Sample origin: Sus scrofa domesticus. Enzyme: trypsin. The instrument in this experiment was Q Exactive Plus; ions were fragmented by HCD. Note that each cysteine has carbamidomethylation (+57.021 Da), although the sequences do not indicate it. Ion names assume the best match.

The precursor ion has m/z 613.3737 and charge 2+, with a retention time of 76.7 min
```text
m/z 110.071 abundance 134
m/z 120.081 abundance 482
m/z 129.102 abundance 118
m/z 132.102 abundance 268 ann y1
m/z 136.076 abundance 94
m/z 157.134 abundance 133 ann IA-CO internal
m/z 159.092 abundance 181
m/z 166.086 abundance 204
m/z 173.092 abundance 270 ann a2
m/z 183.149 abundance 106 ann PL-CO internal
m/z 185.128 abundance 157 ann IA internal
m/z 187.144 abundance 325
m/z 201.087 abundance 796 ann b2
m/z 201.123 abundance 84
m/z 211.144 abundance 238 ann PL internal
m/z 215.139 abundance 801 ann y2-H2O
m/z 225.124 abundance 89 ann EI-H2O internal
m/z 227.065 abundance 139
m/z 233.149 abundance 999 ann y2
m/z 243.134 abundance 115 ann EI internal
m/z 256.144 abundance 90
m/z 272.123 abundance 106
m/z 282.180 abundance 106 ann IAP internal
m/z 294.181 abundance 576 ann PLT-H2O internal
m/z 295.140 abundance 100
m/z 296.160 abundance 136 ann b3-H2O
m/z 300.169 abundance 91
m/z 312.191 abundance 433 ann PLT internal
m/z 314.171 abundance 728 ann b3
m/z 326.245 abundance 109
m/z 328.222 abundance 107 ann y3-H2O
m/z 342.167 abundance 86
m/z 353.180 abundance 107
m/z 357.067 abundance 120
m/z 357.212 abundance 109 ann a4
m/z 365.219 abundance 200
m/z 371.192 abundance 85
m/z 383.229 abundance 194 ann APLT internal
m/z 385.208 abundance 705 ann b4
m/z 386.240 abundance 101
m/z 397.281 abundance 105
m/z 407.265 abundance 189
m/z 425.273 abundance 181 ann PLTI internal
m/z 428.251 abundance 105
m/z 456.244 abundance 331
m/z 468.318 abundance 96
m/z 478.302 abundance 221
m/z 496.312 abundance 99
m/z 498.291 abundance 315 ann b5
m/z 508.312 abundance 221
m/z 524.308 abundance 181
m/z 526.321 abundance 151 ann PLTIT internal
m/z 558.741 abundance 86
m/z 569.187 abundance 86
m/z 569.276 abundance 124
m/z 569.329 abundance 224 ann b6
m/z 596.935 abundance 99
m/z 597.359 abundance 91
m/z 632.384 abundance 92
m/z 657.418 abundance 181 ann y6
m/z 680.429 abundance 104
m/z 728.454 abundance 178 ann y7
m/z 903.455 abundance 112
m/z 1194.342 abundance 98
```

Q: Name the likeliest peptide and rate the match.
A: AEIAIAPLTITL
P(correct): 99%
Lower-ranked matches: none in contention

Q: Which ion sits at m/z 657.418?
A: The peak at m/z 657.418 is the ion y6, which here means the last 6 residues (PLTITL), charge 1+.

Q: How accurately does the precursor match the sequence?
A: Referenced to the computed m/z of 613.3737, the error is -0.1 ppm.

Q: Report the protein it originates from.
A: Glutamate receptor (A0A480ECV5), residues 494 to 505 (shared; other genes: 9).